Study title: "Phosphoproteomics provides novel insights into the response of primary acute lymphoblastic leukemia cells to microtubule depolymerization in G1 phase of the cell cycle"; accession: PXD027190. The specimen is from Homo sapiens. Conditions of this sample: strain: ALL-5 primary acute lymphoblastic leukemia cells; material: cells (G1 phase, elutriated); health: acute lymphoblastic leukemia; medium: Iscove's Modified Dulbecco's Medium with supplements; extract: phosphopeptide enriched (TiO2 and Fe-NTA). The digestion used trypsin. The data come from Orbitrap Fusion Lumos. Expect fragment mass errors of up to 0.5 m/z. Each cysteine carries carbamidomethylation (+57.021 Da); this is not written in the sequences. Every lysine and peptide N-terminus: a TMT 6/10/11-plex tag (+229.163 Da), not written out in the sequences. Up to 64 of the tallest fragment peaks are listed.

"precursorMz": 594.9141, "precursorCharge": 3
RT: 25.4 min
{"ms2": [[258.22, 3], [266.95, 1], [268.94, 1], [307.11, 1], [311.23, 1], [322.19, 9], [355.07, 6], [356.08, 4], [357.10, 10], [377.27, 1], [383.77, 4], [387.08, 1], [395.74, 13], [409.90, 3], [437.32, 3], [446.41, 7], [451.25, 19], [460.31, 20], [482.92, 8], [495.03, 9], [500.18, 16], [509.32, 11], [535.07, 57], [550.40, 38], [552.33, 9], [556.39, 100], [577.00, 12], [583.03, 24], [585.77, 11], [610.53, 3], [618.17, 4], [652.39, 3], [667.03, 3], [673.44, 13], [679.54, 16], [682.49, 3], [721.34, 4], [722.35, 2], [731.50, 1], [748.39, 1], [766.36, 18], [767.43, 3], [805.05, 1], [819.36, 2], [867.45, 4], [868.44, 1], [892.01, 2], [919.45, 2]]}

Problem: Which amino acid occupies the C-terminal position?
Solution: Arginine, i.e. R.

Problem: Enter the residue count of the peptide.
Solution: It has 12 residues.

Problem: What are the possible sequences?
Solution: FCDS[Phospho]PTSDLEM[Oxidation]R (prob. 99%)

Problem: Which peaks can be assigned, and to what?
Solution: {"y2": 322.19, "y3": 451.25, "y5": 679.54, "y6": 766.36, "y6^2+": 383.77, "y7": 867.45, "y8^2+": 482.92, "b1": 377.27, "b3": 652.39, "b4": 819.36, "b9^2+": 667.03, "b4-H3PO4": 721.34, "b6-H3PO4": 919.45, "b6-H3PO4^2+": 460.31, "b6-H2O^2+": 500.18, "b10-H3PO4^2+": 682.49, "a2 or b6^2+": 509.32, "b4-H3PO4 M+1": 722.35, "y6 M+1": 767.43, "y7 M+1": 868.44}

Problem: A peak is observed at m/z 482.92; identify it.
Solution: The ion y8^2+ gives the peak at m/z 482.92; it corresponds to the last 8 residues (PTSDLEMR), charge 2+.

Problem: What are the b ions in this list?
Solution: b1, b3, b4 and b9.